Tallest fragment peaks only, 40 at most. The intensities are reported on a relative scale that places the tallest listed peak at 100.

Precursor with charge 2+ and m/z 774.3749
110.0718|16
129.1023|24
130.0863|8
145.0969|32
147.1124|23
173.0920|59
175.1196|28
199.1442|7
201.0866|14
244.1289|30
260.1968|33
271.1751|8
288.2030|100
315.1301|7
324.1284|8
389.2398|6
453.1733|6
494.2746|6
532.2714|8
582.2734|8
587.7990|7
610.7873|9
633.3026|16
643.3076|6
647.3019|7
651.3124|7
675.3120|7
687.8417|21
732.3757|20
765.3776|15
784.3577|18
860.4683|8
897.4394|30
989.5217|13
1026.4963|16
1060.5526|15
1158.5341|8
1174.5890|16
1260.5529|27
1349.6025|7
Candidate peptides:
- TAAENAEKVEDELK picked at isotope +1: strong, 90%
Calculated monoisotopic mass: 1545.7522 Da
Explained intensity: 58%
Source protein: Leucine-rich repeat flightless-interacting protein 2 (LRRFIP2, Q9Y608)
Location: 663-676
Protein's organism: Homo sapiens
Observed mass: 1546.735 Da (M+1 peak)
Marked peaks:
110.0718|16 <unknown>
129.1023|24 <y1-H2O>
130.0863|8 <y1-NH3>
145.0969|32 <a2>
147.1124|23 <y1>
173.0920|59 <b2>
175.1196|28 <unknown>
199.1442|7 <unknown>
201.0866|14 <int(AE)>
244.1289|30 <b3>
260.1968|33 <y2>
271.1751|8 <unknown>
288.2030|100 <unknown>
315.1301|7 <int(AEN)>
324.1284|8 <unknown>
389.2398|6 <y3>
453.1733|6 <unknown>
494.2746|6 <unknown>
532.2714|8 <unknown>
582.2734|8 <unknown>
587.7990|7 <y10++>
610.7873|9 <unknown>
633.3026|16 <y5>
643.3076|6 <unknown>
647.3019|7 <unknown>
651.3124|7 <unknown>
675.3120|7 <unknown>
687.8417|21 <y12++>
732.3757|20 <y6>
765.3776|15 <precursor-NH3++>
784.3577|18 <unknown>
860.4683|8 <y7>
897.4394|30 <b9-NH3>
989.5217|13 <y8>
1026.4963|16 <unknown>
1060.5526|15 <y9>
1158.5341|8 <b11>
1174.5890|16 <y10>
1260.5529|27 <unknown>
1349.6025|7 <unknown>

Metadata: The sample was sourced from Homo sapiens. Digestion was done with trypsin. The fragments were produced by HCD.